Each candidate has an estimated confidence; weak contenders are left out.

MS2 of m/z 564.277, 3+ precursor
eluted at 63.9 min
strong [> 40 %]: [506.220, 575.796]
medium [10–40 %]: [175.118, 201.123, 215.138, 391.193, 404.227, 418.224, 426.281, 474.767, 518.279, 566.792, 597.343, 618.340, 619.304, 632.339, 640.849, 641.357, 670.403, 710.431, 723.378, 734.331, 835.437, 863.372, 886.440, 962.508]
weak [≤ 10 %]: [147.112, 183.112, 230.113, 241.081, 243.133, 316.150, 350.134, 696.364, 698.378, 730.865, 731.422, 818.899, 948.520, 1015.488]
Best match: TQFEDC[Carbamidomethyl]TVLTIAHR (confidence 0.90)
Mods: carbamidomethylation on C6
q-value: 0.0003
Species: Homo sapiens
Identified fragments: y1+ 175.118 | b2+ 230.113 | b4+ 506.220 | y5+ 597.343 | y6+ 710.431

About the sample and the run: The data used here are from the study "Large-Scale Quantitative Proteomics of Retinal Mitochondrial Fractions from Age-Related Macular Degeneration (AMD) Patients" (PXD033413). The sample was obtained from Homo sapiens. The sample: material: retinal pigment epithelium, organelle-enriched fraction; clinical group: no AMD (Minnesota Grading System stage 1). Enzymatic digestion was performed using trypsin. Data were collected on Orbitrap Fusion Lumos.